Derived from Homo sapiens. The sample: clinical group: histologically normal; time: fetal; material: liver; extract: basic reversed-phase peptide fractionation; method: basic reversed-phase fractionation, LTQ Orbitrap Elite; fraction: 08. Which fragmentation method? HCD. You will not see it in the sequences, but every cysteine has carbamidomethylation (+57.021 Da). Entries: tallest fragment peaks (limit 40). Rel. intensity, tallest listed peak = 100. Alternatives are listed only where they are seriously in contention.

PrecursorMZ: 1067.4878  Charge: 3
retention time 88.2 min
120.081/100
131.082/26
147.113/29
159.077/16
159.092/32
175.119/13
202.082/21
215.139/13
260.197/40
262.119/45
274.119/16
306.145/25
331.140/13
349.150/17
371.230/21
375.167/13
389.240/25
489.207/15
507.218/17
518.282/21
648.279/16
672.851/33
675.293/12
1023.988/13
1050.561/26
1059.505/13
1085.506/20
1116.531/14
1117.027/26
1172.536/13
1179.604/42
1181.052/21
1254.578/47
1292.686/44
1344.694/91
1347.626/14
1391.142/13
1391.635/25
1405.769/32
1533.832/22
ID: SAFNSWFENAEEDLTDPVRCNSLEEIK (very strong)
Calculated monoisotopic mass: 3199.4404 Da | Error: +0.4 ppm | Explained intensity: 78% | Bond coverage: 14 of 26 | Protein: Spectrin alpha chain, non-erythrocytic 1 (SPTAN1, Q13813) | Organism: Homo sapiens | Precursor neutral mass: 3199.442 Da | Order not fixed by the main ion series: S1-A2, E11-D16, P17-L23
Fragment ions: 120.081 (imm. F); 131.082 (a2); 147.113 (y1); 159.077 (b2); 159.092 (imm. W); 202.082 (int NS); 215.139 (int LT); 260.197 (y2); 262.119 (int FN); 274.119 (int SW); 306.145 (b3); 331.140 (int FNS-H2O); 349.150 (int FNS); 371.230 (y3-H2O); 389.240 (y3); 489.207 (b5-H2O); 507.218 (b5); 518.282 (y4); 672.851 (y11++); 675.293 (b6-H2O); 1023.988 (y17++); 1059.505 (y18++); 1116.531 (y19++); 1117.027 (y19++ isotope); 1172.536 (y20-NH3++); 1181.052 (y20++); 1254.578 (y21++); 1344.694 (y11); 1347.626 (y22++); 1391.142 (y23++); 1391.635 (y23++ isotope)